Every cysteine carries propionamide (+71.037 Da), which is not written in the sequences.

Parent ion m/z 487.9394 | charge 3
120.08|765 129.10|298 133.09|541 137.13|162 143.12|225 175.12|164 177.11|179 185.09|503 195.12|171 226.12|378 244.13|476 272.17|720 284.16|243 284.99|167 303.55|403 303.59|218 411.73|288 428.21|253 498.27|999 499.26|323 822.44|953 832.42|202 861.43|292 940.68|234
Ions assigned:
175.12  y1
272.17  y2
498.27  y4
822.44  y7
411.73  y7 2+
185.09  b2
284.16  b3
428.21  b5
226.12  int. PQ
244.13  int. VSG
Possible peptides:
#1 (+42.01)-AAVSGVLPQVPEPR (near certain, 99%)
Mods: acetylation on the N-terminus
Molecular formula: C65H108N18O20
Matched intensity: 54%
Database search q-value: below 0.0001
Protein: ATP-dependent RNA helicase (DDX31, A0AAA9RRF7)
Organism: Bos taurus
Precursor neutral mass: 1460.796 Da
Order taken from the database: A1-A2, S4-G5, V6-L7, P8-V10, P11-E12

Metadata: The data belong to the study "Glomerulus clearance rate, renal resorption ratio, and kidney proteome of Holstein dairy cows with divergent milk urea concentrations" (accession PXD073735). Organism: Bos taurus. The sample: strain: German Holstein; material: kidney cortex and medulla; medium: total mixed ration, 15% crude protein. Proteins were cut into peptides with trypsin. Analysis was carried out on Q Exactive HF.